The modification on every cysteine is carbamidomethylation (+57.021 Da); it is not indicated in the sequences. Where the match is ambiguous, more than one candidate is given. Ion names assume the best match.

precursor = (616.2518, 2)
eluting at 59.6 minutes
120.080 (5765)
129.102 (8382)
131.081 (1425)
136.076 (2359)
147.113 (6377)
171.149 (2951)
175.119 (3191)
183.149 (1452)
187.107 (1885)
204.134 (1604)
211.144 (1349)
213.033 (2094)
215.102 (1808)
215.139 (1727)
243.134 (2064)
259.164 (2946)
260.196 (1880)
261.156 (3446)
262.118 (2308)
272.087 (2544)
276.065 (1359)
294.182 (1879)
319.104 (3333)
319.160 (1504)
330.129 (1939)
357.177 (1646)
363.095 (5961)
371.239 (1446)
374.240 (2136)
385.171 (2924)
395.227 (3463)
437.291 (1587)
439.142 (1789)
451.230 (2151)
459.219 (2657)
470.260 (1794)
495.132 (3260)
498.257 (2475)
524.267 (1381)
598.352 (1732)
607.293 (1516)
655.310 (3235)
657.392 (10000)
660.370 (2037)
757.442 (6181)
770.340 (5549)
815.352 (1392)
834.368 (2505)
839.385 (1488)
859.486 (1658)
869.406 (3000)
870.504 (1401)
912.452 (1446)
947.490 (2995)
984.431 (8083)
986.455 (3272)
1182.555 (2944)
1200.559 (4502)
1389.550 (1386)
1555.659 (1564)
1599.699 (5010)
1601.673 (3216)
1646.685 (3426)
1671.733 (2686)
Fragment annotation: 147.113 y1 +K, 294.182 y2 +F, 395.227 y3 +T, 524.267 y4 +E, 655.310 y5 +M, 770.340 y6 +D, 869.406 y7 +V, 984.431 y8 +D, 363.095 b3 +SCD, 129.102 y1-H2O, 330.129 int. DVD, 120.080 immonium F
Proposed sequence: SCDVDMETFK (0.99)
Error: -0.5 ppm | Matched intensity: 30% | Cleavages seen: 8 of 9 | Observed mass: 1230.489 Da | Stretches of unproven order: S1-C2

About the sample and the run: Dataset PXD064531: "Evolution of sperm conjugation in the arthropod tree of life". The sample: organism: Cuerna striata; material: spermatostyles (pooled from several males); extract: SDS-PAGE gel slice, in-gel tryptic digest; fraction: gel slice 3. Proteolysis: trypsin. The instrument in this experiment was Orbitrap Fusion Lumos.